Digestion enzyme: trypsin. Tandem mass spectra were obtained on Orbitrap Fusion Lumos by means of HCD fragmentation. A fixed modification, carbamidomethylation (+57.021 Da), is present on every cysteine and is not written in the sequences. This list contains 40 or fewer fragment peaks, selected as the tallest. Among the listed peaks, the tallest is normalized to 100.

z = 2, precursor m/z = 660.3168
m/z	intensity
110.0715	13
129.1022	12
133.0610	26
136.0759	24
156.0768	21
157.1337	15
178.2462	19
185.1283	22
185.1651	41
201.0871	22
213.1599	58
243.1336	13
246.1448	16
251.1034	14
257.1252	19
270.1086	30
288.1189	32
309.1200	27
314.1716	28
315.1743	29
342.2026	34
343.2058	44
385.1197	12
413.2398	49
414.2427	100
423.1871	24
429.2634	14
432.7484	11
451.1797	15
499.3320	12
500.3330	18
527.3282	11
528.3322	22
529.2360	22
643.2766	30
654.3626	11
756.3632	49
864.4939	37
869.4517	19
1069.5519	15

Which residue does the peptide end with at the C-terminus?
Histidine [H].

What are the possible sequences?
1. ATDYIINGSQTH: 99%

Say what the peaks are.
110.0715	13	Imm-H
129.1022	12	unassigned
133.0610	26	unassigned
136.0759	24	Imm-Y
156.0768	21	y1
157.1337	15	unassigned
178.2462	19	unassigned
185.1283	22	unassigned
185.1651	41	unassigned
201.0871	22	unassigned
213.1599	58	unassigned
243.1336	13	unassigned
246.1448	16	unassigned
251.1034	14	unassigned
257.1252	19	y2
270.1086	30	b3-H2O
288.1189	32	b3
309.1200	27	unassigned
314.1716	28	unassigned
315.1743	29	unassigned
342.2026	34	unassigned
343.2058	44	unassigned
385.1197	12	unassigned
413.2398	49	unassigned
414.2427	100	unassigned
423.1871	24	a4
429.2634	14	unassigned
432.7484	11	unassigned
451.1797	15	b4
499.3320	12	unassigned
500.3330	18	unassigned
527.3282	11	unassigned
528.3322	22	unassigned
529.2360	22	y5
643.2766	30	y6
654.3626	11	unassigned
756.3632	49	y7
864.4939	37	unassigned
869.4517	19	y8
1069.5519	15	unassigned

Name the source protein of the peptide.
Methyl-accepting chemotaxis sensory transducer (Moth_0740, Q2RKI1), residues 99 to 110; number of other genes with the same peptide: 2.

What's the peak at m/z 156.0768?
The signal at m/z 156.0768 corresponds to y1, namely the last residue (H), charge 1+.

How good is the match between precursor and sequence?
Computed m/z 660.3149, giving +2.8 ppm error.